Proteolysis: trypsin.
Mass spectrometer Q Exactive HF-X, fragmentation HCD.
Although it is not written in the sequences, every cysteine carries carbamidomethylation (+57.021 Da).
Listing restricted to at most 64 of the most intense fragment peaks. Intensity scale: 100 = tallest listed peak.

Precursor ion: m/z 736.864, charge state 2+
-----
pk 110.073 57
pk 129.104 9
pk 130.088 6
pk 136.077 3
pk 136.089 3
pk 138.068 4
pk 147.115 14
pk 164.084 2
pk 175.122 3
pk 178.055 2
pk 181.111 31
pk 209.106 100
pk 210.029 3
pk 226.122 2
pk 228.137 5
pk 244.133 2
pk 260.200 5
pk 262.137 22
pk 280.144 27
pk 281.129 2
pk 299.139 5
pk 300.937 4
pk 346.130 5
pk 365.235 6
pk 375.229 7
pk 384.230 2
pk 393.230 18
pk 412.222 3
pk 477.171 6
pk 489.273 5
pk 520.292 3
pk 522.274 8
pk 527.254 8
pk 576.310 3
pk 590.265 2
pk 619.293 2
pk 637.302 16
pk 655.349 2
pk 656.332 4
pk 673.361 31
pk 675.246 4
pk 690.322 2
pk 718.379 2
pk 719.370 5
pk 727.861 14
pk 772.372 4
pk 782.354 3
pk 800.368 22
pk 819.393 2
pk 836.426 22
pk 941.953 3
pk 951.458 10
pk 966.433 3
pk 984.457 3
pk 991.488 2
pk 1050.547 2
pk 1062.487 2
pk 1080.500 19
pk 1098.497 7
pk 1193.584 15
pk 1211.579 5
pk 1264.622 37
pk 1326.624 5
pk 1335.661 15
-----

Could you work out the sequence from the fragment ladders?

The precursor sits at m/z 736.864 with charge 2+, so the neutral mass is 1471.713 Da.

We read the y series from the C-terminus, starting from water plus a proton (19.018):
y1 147.115: +128.097 = K
y3 375.229: +228.114 = a gap, perhaps D + L/I, or E + V
y4 489.273: +114.044 = N
y5 576.310: +87.037 = S
y6 673.361: +97.051 = P
y7 836.426: +163.065 = Y
y8 951.458: +115.032 = D
y9 1080.500: +129.042 = E
y10 1193.584: +113.084 = L/I
y11 1264.622: +71.038 = A
y12 1335.661: +71.039 = A
The whole peptide (MH+) lies 137.06 above the last y ion, matching H

Start at 1.007 (a proton) and follow the b series from the N-terminus:
b2 209.106: +208.099 = a gap, perhaps A + H
b3 280.144: +71.038 = A
b4 393.230: +113.086 = L/I
b5 522.274: +129.044 = E
b6 637.302: +115.028 = D
b7 800.368: +163.066 = Y
b9 984.457: +184.089 = a gap, perhaps P + S
b10 1098.497: +114.040 = N
b11 1211.579: +113.082 = L/I
b12 1326.624: +115.045 = D
Final b -> MH+ less water: 128.09 = K

This spectrum was matched to HAAIEDYPSNIDK, which has a computed mass of 1471.694 Da. The steps do not tell L from I, so the letters chosen there are not shown by the ladders.

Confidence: near certain
Fragment assignments:
209.106: b2
110.073: imm. H
1264.622: y11
673.361: y6
181.111: a2
280.144: b3
836.426: y7
800.368: b7
1080.500: y9
393.230: b4
637.302: b6
1193.584: y10
1335.661: y12
727.861: p-H2O^2
147.115: y1
951.458: y8
129.104: y1-H2O
527.254: int. PSNID
522.274: b5
1098.497: b10
375.229: y3
130.088: y1-NH3
365.235: a4
228.137: int. NI
299.139: int. PSN
489.273: y4
1211.579: b11
1326.624: b12
656.332: y6-NH3
772.372: a7
136.077: imm. Y
412.222: int. PSNI
984.457: b9
782.354: b7-H2O
576.310: y5
244.133: y2-H2O
619.293: b6-H2O
281.129: int. PSN-H2O
819.393: y7-NH3
655.349: y6-H2O
1062.487: y9-H2O